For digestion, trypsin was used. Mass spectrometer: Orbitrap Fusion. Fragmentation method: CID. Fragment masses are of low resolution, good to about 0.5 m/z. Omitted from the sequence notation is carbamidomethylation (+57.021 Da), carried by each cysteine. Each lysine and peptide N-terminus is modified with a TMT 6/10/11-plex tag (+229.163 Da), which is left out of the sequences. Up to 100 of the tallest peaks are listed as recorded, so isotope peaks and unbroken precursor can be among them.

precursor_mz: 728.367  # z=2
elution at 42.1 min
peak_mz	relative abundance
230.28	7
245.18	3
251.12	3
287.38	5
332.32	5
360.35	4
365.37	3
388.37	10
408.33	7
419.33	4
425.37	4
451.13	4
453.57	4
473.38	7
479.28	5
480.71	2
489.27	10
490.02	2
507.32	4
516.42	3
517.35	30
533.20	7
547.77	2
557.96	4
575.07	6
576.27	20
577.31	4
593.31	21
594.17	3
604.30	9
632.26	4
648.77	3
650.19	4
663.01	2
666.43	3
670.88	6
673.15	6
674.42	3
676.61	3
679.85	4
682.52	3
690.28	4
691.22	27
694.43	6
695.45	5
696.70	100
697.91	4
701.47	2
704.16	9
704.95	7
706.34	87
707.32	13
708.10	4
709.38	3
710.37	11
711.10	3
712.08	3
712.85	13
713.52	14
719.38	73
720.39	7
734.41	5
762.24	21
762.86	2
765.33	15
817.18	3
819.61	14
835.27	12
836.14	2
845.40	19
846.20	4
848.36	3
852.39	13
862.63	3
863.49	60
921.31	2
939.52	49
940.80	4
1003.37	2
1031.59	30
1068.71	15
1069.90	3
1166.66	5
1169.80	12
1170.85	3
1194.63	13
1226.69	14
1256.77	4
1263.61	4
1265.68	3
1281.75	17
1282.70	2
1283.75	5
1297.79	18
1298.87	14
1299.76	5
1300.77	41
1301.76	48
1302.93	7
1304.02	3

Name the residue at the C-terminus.
R = arginine.

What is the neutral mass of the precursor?
The neutral mass is 1454.719 Da, from (m/z − 1.00728) × 2.

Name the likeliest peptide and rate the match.
GTESSATPAYSR (confidence 99%)

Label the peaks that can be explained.
y3 at 425.37, y5 at 593.31, y6 at 694.43, y7 at 765.33, y8 at 852.39, y9 at 939.52, y10 at 1068.71, y11 at 1169.80, b1 at 287.38, b2 at 388.37, b3 at 517.35, b4 at 604.30, b5 at 691.22, b6 at 762.24, b7 at 863.49, b9 at 1031.59, b10 at 1194.63, b11 at 1281.75, y2-NH3 at 245.18, y3-NH3 at 408.33, y4-NH3 at 479.28, b7-H2O at 845.40, b11-H2O at 1263.61, a2 at 360.35, a3 at 489.27, p-H2O++ at 719.38, y5 13C at 594.17, y10 13C at 1069.90, y11 13C at 1170.85, b11 13C at 1282.70

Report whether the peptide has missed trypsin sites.
None were missed.

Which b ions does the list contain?
b1, b2, b3, b4, b5, b6, b7, b9, b10 and b11.

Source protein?
Chromatin-remodeling complex ATPase chain isw-1 (PAPYR_1889, A0ABQ8UTA1), residues 2353 to 2364.